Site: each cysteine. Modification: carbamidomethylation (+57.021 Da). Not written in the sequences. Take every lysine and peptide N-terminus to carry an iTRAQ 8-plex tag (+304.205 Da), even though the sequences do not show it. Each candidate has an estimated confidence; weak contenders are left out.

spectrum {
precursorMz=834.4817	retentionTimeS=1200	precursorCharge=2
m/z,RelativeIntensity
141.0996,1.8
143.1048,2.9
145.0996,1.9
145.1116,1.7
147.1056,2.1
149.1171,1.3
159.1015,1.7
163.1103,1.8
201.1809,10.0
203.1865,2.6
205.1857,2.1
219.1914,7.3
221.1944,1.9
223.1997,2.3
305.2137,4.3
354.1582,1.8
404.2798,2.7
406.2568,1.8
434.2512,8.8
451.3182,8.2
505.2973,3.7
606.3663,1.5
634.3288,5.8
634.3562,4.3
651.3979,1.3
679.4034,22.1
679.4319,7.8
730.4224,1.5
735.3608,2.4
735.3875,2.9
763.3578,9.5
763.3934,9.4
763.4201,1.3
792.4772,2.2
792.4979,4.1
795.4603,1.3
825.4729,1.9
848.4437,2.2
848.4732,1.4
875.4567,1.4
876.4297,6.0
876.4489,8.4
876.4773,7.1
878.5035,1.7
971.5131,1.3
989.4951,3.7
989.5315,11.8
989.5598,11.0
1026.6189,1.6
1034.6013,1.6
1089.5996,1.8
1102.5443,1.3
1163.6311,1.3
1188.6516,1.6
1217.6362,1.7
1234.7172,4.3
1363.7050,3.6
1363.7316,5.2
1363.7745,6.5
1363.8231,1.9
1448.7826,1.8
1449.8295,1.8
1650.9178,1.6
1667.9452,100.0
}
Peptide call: EAEEIIPMK (0.99)
Modifications: only the fixed ones | Theoretical neutral mass: 1666.9425 Da | Precursor mass error: +3.8 ppm | Explained intensity: 54% | Bond coverage: 6 of 8 | Stretches of unproven order: E4-I5, P7-M8
Fragment ions:
1667.9452,parent
679.4034,y3
989.5598,b6
434.2512,b1
876.4489,b5
451.3182,y1
634.3288,b3
305.2137,whole tag
1234.7172,y8
792.4979,y4
505.2973,b2
825.4729,parent-H2O^2
406.2568,a1
1217.6362,b8

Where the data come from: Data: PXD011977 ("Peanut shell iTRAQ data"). The sample material stems from Arachis hypogaea. Sample details: run type: fraction series; material: shell; extract: high-pH reversed-phase peptide fraction; itraq channels: mixed treatment conditions. Enzyme used for proteolysis: trypsin. MS instrument: TripleTOF 5600.